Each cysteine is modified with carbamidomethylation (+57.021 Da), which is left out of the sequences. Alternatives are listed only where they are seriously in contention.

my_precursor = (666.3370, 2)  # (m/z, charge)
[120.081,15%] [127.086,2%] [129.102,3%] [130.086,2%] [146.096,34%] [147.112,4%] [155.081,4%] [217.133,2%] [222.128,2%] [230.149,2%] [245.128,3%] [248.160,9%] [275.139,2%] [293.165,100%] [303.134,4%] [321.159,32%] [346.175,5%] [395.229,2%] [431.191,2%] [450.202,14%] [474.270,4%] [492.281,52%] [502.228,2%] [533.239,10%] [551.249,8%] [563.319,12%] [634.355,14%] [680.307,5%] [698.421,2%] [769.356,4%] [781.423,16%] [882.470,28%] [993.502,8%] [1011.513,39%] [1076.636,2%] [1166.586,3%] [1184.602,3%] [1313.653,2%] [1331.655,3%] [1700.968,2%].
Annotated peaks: y1 = 147.112, y2 = 248.160, y3 = 395.229, y4 = 492.281, y5 = 563.319, y6 = 634.355, y7 = 781.423, y8 = 882.470, y9 = 1011.513, b2 = 321.159, b3 = 450.202, b4 = 551.249, b6 = 769.356, y1-18 = 129.102, y1-17 = 130.086, y2-18 = 230.149, y4-18 = 474.270, y9-18 = 993.502, b4-18 = 533.239, b5-18 = 680.307, a1 = 146.096, a2 = 293.165, int PF-28 = 217.133, int PF = 245.128, int PFT = 346.175, immonium F = 120.081
Peptide call: [Delta:H(2)C(2)]-FFETFAAPFTK, 0.30
Precursor neutral mass: 1330.659 Da

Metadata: The analysed material came from Nicotiana benthamiana. The peptides come from proteins digested with trypsin. These are deconvoluted peaks, so an ion of higher charge, the precursor included, can appear at its 1+ m/z.